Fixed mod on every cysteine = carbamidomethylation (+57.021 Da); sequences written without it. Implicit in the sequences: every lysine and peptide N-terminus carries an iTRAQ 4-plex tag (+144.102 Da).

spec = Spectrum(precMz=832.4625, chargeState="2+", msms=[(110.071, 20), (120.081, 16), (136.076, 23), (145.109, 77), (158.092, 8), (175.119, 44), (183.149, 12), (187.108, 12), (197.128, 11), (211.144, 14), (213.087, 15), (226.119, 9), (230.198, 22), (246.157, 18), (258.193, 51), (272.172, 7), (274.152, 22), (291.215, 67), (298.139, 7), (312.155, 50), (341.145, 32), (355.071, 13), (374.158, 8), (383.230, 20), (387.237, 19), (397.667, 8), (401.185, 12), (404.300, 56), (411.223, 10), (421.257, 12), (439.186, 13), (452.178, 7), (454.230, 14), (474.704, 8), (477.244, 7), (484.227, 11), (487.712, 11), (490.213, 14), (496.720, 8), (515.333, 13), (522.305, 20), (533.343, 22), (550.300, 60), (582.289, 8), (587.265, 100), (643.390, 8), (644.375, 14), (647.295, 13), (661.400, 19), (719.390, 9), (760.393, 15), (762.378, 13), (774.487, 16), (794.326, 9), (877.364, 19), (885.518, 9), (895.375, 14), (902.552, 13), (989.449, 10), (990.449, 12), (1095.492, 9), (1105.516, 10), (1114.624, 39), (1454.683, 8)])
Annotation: y1 +K (291.215); y2 +L (404.300); y3 +E (533.343); y4 +Q (661.400); y5 +L (774.487); y6 +Q (902.552); y8 +PD (1114.624); b1 +L (258.193); b2 +Y (421.257); b3 +E (550.300); b5 +PD (762.378); y3-H2O (515.333); y4-H2O (643.390); y4-NH3 (644.375); y6-NH3 (885.518); a1 (230.198); a3 (522.305); int(PDQ) (341.145); int(PDQL) (454.230); int(PDQLQ) (582.289); imm(Y) (136.076); cleaved tag (145.109)
Rank 1: LYEPDQLQELK (high, 99%)
Mods: only the fixed ones
Chemical formula: C70[13C]6H122N16[15N]2O23
Monoisotopic mass: 1662.9072 Da
Matched intensity: 48%
Bond coverage: 9 of 10
Observed mass: 1662.910 Da
Order taken from the database: P4-D5

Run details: The analysed material came from Mus musculus. Sample conditions: material: sperm; itraq mix: Cmtm4 knockout and wild type. The digestion used trypsin. MS used: Q Exactive.